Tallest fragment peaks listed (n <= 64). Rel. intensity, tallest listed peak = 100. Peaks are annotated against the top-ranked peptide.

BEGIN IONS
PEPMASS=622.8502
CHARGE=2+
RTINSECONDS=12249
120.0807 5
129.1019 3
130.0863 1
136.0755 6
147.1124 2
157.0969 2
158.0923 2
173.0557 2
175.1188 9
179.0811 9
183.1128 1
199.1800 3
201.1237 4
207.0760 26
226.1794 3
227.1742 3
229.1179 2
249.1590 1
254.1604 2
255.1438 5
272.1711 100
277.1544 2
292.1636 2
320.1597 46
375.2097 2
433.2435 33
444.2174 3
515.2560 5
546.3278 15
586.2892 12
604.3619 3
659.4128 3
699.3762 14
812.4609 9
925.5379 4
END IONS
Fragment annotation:
175.1188: y1+ +R
272.1711: y2+ +P
444.2174: y4+ +GD
515.2560: y5+ +A
586.2892: y6+ +A
699.3762: y7+ +L
812.4609: y8+ +L
925.5379: y9+ +L
207.0760: b1+ +(carb)-Y
320.1597: b2+ +L
433.2435: b3+ +L
546.3278: b4+ +L
659.4128: b5+ +L
158.0923: y1-NH3+
254.1604: y2-H2O+
255.1438: y2-NH3+
179.0811: a1+
292.1636: a2+
173.0557: int(GD)
199.1800: int(LL-CO)
227.1742: int(LL)
136.0755: Imm-Y
Top hit: (carb)-YLLLLAAGDPR
ID confidence: secure
PTMs: carbamylation on the N-terminus
Chemical formula: C57H93N15O16
Monoisotopic mass: 1243.6925 Da
Error: -5.3 ppm
Intensity explained: 90%
Backbone bonds with an ion: 9 of 10
Protein match: Proteasome adapter and scaffold protein ECM29 (ECPAS, Q5VYK3)
Location: 517-527
Precursor neutral mass: 1243.686 Da
Residues whose order the peaks leave open: G8-D9

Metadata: organism=Homo sapiens. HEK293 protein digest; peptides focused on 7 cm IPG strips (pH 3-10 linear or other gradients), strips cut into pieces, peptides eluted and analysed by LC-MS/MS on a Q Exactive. The sample: run type: fraction series; strain: HEK293; material: cells; dose: 250 µg peptide; fraction: 01. Enzyme used for proteolysis: trypsin. For these spectra the fragmentation method was HCD.